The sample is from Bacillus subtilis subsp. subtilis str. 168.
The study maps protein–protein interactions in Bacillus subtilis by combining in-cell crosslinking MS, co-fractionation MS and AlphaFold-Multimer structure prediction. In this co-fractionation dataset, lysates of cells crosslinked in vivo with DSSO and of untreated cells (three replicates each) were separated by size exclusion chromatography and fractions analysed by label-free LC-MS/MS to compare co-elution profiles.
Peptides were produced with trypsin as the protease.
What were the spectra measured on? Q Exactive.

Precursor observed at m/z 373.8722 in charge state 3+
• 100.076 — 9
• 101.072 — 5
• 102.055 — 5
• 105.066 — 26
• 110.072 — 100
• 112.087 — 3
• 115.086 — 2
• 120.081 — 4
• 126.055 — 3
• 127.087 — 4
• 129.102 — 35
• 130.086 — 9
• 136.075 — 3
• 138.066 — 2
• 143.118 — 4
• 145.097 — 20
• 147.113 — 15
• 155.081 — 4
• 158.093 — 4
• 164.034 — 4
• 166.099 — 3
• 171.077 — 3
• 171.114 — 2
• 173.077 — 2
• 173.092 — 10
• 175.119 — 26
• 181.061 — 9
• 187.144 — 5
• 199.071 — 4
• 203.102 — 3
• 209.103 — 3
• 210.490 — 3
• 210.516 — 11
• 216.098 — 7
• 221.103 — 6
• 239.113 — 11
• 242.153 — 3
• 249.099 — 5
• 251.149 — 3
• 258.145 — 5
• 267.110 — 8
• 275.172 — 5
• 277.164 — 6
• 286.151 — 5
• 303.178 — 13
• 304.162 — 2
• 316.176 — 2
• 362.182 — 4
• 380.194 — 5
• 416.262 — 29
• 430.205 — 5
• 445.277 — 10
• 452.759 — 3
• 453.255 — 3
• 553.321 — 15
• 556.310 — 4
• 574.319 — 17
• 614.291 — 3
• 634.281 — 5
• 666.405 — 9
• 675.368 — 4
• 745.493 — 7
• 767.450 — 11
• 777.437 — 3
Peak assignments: [(175.119, "y1 +R"), (303.178, "y2 +Q"), (416.262, "y3 +L"), (553.321, "y4 +H"), (277.164, "y4^2"), (666.405, "y5 +L"), (767.450, "y6 +T"), (452.759, "y7^2 +H"), (216.098, "b2 +SQ"), (158.093, "y1-NH3"), (286.151, "y2-NH3"), (199.071, "b2-NH3"), (221.103, "HT-H2O internal"), (239.113, "HT internal"), (251.149, "LH internal"), (101.072, "imm Q"), (110.072, "imm H"), (112.087, "imm R-NH3")]
ID: SQHTLHLQR (99%)
PTMs: none | Formula: C47H78N18O14 | Theoretical neutral mass: 1118.5945 Da | Precursor mass error: +0.3 ppm | Explained intensity: 46% | Backbone bonds with an ion: 7 of 8 | Order not fixed by the main ion series: S1-Q2